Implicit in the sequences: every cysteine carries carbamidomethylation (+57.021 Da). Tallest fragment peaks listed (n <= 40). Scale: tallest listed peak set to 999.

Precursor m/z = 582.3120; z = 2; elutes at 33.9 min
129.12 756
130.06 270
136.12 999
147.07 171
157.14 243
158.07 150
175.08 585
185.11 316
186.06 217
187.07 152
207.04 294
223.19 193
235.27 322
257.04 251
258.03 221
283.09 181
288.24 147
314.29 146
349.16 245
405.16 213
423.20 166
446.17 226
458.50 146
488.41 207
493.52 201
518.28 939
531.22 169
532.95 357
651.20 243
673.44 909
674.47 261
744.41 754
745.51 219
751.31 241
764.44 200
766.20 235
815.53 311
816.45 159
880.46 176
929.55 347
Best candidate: YANAAGAIVASR
Reliability: 0.90
Modified residues: none; Precursor mass error: -0.0 ppm; Share of listed intensity explained: 38%; Bonds covered: 5 of 11; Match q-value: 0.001
Peak assignments:
175.08,y1
673.44,y7
744.41,y8
815.53,y9
929.55,y10
235.27,b2
349.16,b3
157.14,y1-H2O
531.22,b6-NH3
207.04,a2
674.47,y7+i
745.51,y8+i
816.45,y9+i

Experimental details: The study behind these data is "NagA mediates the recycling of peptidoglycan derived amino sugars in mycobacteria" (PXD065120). The sample was obtained from Mycolicibacterium smegmatis. Sample details: material: whole cells; medium: Middlebrook 7H9; time: mid-exponential phase (OD600 0.8); genotype: nagA deletion mutant. The digest was prepared with trypsin. Tandem mass spectra were obtained on Orbitrap Fusion. Fragment m/z values are accurate only to about 0.5.